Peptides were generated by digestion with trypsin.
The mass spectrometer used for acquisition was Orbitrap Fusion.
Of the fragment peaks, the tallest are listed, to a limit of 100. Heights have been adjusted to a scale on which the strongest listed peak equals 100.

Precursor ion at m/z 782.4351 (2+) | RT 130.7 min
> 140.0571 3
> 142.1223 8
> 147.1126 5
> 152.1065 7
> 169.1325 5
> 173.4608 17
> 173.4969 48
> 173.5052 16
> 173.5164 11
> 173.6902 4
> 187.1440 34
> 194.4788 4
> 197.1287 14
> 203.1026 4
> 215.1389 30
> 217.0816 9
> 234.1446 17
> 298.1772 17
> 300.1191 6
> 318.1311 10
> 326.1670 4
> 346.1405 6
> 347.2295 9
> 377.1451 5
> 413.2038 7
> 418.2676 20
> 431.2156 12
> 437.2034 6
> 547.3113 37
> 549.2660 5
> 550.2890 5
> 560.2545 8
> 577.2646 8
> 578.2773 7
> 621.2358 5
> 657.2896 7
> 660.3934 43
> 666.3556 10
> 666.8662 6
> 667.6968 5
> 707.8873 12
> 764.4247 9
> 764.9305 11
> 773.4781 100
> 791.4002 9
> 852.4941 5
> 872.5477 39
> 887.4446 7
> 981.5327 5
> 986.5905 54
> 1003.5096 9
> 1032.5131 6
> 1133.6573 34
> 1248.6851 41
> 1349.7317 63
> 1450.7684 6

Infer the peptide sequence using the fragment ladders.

For precursor m/z 782.4351 and charge 2+: neutral mass 1562.856 Da.

The y ladder begins at 19.018 (water plus a proton) and is read from the C-terminus:
y1 147.1126: +128.0948 = K
y2 234.1446: +87.0320 = S
y3 347.2295: +113.0849 = L/I
y4 418.2676: +71.0381 = A
y5 547.3113: +129.0437 = E
y6 660.3934: +113.0821 = L/I
y7 773.4781: +113.0847 = L/I
y8 872.5477: +99.0696 = V
y9 986.5905: +114.0428 = N
y10 1133.6573: +147.0668 = F
y11 1248.6851: +115.0278 = D
y12 1349.7317: +101.0466 = T
y13 1450.7684: +101.0367 = T
Spacing between the final y ion and MH+: 113.09 = L/I

Here is the b series, read from the N-terminus and starting from a proton (1.007):
b2 215.1389: +214.1316 = a gap that may be L/I + T (this step gives no order)
b4 431.2156: +216.0767 = a gap that may be D + T, or E + S (this step gives no order)
b5 578.2773: +147.0617 = F
b7 791.4002: +213.1229 = a gap that may be G + R, or N + V (this step gives no order)

The matched peptide reads LTTDFNVIIEALSK and has a calculated mass of 1562.856 Da. The mass differences alone cannot distinguish L from I.

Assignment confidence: 99%
Ion assignments:
147.1126 y1
187.1440 a2
197.1287 b2-H2O
203.1026 internal TT
215.1389 b2
217.0816 internal TD
234.1446 y2
298.1772 b3-H2O
300.1191 internal TTD-H2O
318.1311 internal TTD
347.2295 y3
377.1451 internal DFN
413.2038 b4-H2O
418.2676 y4
431.2156 b4
547.3113 y5
550.2890 a5
578.2773 b5
660.3934 y6
773.4781 y7
791.4002 b7
872.5477 y8
887.4446 b8-NH3
986.5905 y9
1133.6573 y10
1248.6851 y11
1349.7317 y12
1450.7684 y13